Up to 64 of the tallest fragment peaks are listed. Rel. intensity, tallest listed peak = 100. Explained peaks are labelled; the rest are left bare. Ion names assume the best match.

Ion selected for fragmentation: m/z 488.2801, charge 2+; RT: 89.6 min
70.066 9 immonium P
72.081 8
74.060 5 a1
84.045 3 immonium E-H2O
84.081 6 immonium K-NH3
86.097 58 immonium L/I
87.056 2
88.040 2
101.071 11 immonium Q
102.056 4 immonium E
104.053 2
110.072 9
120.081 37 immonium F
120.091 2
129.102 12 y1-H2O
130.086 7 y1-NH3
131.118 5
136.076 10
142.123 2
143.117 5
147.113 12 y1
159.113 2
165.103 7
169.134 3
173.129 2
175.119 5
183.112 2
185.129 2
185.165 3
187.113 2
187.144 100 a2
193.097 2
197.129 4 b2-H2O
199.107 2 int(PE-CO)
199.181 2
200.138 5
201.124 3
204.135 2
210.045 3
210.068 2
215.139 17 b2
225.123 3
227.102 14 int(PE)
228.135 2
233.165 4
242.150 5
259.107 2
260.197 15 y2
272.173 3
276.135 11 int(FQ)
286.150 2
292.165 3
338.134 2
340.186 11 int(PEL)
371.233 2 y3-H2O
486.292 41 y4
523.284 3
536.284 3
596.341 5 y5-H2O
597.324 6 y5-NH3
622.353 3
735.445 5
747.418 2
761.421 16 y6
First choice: TLFQPELK
Probability: 95%
Runners-up: nothing close
Modifications: none | Elemental formula: C46H74N10O13 | Calculated mass: 974.5437 Da | Matched intensity: 75% | Backbone bonds with an ion: 4 of 7 | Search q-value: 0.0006 | From protein: poly(A)-specific ribonuclease (ccr-4, B3GWC3) | Organism: Caenorhabditis elegans | Residues whose order the peaks leave open: T1-L2, F3-Q4, P5-E6

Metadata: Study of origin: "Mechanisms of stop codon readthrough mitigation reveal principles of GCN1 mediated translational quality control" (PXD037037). Species in the dataset: Caenorhabditis elegans and Homo sapiens. The peptides come from proteins digested with trypsin. Fragmentation by HCD; spectra measured on Q Exactive HF.